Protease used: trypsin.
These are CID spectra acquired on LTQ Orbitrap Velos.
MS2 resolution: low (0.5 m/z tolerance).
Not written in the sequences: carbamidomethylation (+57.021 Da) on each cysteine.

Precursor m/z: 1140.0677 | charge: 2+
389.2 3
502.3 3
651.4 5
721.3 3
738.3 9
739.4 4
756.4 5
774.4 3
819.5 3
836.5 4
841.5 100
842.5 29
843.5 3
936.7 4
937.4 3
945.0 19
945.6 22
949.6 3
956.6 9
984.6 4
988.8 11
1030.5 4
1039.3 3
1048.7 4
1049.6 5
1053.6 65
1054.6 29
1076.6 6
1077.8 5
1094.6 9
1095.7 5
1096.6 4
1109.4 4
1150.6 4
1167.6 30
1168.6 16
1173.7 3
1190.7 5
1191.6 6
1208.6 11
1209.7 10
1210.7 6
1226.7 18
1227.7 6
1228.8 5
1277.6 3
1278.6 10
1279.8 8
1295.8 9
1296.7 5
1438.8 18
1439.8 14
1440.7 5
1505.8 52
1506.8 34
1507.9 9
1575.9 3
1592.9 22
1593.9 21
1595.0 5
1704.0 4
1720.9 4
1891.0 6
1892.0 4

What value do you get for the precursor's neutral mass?
Applying (m/z − 1.00728) × 2 yields 2278.121 Da.

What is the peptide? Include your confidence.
{"TTTSPAQSPIQNPDPNQIDVR": "99%"}

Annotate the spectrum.
- y3, 389.2
- y4, 502.3
- b8-H2O, 756.4
- b8, 774.4
- y7, 841.5
- y7 M+1, 842.5
- y17++, 945.0
- y8, 956.6
- b10, 984.6
- y18++, 988.8
- y9, 1053.6
- y9 M+1, 1054.6
- b11-H2O, 1094.6
- y10-NH3, 1150.6
- y10, 1167.6
- y10 M+1, 1168.6
- b12-H2O, 1208.6
- b12-H2O M+1, 1209.7
- b12, 1226.7
- b12 M+1, 1227.7
- y11-H2O, 1277.6
- y11-NH3, 1278.6
- y11-NH3 M+1, 1279.8
- y11, 1295.8
- y11 M+1, 1296.7
- b14, 1438.8
- b14 M+1, 1439.8
- y13, 1505.8
- y13 M+1, 1506.8
- y14-NH3, 1575.9
- y14, 1592.9
- y14 M+1, 1593.9
- y15-NH3, 1704.0
- y15, 1720.9
- b18, 1891.0
- b18 M+1, 1892.0

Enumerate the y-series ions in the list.
y3, y4, y7, y8, y9, y10, y11, y13, y14, y15, y17 and y18.

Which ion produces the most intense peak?
For m/z 841.5, the assignment is y7: the last 7 residues (PNQIDVR), charge 1+.

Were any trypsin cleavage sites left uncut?
Count: 0.